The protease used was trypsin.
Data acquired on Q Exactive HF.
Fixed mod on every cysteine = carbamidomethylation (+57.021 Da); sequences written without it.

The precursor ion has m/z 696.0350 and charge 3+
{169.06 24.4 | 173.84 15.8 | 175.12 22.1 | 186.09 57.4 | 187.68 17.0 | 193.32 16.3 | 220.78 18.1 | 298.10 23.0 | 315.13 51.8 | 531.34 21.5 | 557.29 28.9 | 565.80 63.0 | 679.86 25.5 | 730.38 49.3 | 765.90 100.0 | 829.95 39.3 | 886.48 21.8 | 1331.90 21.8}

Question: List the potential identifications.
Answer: ANELKATIDQNLEDLRSR
Match probability: 99%
Not ruled out: nothing close

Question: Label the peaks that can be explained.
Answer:
- y13(2+), 765.90
- y9(2+), 565.80
- b2, 186.09
- b3, 315.13
- y12(2+), 730.38
- y14(2+), 829.95
- y9-17(2+), 557.29
- y11(2+), 679.86
- b2-17, 169.06
- b3-17, 298.10
- y1, 175.12
- y15(2+), 886.48
- y4, 531.34

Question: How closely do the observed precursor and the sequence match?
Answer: Expected m/z 696.0344; deviation +0.8 ppm.

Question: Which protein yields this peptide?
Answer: Apolipoprotein A-IV (Apoa4, P02651, Rattus norvegicus), residues 205 to 222.

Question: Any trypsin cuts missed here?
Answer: 2, namely after K5 and R16.

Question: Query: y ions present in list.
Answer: y1, y4, y9, y11, y12, y13, y14 and y15.